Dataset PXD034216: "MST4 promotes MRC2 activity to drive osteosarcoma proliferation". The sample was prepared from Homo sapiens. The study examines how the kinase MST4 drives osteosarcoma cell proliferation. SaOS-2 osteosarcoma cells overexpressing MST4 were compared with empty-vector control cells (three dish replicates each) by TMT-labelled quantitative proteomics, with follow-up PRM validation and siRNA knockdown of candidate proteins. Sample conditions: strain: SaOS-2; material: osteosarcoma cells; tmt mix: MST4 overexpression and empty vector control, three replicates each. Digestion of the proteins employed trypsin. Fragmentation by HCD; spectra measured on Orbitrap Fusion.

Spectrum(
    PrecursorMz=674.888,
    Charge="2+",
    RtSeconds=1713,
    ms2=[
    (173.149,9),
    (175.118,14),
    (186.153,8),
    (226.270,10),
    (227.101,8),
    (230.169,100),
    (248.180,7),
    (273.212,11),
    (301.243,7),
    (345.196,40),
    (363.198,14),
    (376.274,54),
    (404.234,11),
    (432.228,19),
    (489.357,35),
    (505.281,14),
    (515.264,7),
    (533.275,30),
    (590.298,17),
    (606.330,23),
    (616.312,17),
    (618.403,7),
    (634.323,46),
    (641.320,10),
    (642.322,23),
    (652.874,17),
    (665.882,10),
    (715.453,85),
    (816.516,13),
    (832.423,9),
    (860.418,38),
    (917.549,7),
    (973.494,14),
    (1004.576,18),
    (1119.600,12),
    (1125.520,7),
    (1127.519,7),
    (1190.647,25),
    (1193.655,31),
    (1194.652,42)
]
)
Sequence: [TMT6plex]-DSTTPEIK[TMT6plex] (99%)
Cleavages seen: 7 of 7
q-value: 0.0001
Protein match: Probable RNA-binding protein 19 (RBM19, Q9Y4C8)
Location: 105-112
Measured neutral mass: 1347.761 Da
Stretches of unproven order: none
Peak assignments:
  227.101 int. PE
  230.169 tag ion
  345.196 b1+
  376.274 y1+
  404.234 a2+
  432.228 b2+
  489.357 y2+
  505.281 a3+
  515.264 b3-H2O+
  533.275 b3+
  606.330 a4+
  616.312 b4-H2O+
  618.403 y3+
  634.323 b4+
  665.882 precursor-H2O++
  715.453 y4+
  832.423 a6+
  860.418 b6+
  917.549 y6+
  973.494 b7+
  1004.576 y7+